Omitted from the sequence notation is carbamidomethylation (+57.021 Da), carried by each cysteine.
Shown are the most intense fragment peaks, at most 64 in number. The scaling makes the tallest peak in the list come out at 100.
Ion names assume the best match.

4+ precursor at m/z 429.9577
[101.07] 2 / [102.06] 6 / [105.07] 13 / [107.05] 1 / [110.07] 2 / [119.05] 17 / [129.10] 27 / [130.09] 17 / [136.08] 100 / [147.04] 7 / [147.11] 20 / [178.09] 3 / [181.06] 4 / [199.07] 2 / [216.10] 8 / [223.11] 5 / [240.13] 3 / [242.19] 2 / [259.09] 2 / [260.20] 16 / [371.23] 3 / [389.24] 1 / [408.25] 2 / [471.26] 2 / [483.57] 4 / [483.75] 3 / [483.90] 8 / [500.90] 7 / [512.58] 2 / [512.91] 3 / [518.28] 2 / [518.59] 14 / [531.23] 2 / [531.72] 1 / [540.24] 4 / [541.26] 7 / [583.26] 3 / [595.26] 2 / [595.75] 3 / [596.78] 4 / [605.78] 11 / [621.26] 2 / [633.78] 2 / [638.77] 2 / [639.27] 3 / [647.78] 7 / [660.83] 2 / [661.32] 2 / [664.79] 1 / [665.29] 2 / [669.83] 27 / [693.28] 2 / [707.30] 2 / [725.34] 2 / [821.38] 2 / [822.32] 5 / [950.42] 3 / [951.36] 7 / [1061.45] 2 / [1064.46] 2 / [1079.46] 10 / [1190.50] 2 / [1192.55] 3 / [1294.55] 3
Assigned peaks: 147.11: y(1), 260.20: y(2), 389.24: y(3), 518.28: y(4), 483.75: y(7) 2+, 541.26: y(8) 2+, 605.78: y(9) 2+, 669.83: y(10) 2+, 518.59: y(12) 3+, 664.79: b(10) 2+, 129.10: y(1)-H2O, 130.09: y(1)-NH3, 242.19: y(2)-H2O, 371.23: y(3)-H2O, 1192.55: y(9)-H2O, 596.78: y(9)-H2O 2+, 660.83: y(10)-H2O 2+, 661.32: y(10)-NH3 2+, 725.34: y(11)-NH3 2+, 223.11: a(2), 216.10: internal-SQ, 259.09: internal-EE, 101.07: imm. Q, 102.06: imm. E, 136.08: imm. Y, 665.29: b(10) 2+ iso1
Proposed sequence: YSQKEDRYEEEIK (confidence 0.99)
PTMs: none; Calculated monoisotopic mass: 1715.8002 Da; Backbone bonds with an ion: 9 of 12; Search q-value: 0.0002; From protein: Tropomyosin alpha-1 chain (TPM1, P09493); Position in protein: 214-226; Taxon: Homo sapiens; Precursor neutral mass: 1715.802 Da; Stretches of unproven order: S2-Q3, R7-E9

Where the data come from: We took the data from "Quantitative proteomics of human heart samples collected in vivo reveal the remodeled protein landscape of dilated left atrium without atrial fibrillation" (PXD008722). This sample is of Homo sapiens origin. Sample conditions: material: right atrium biopsy; clinical group: mitral valve regurgitation; fraction: 5. Digestion was done with trypsin. Spectra from Q Exactive, fragmentation method HCD.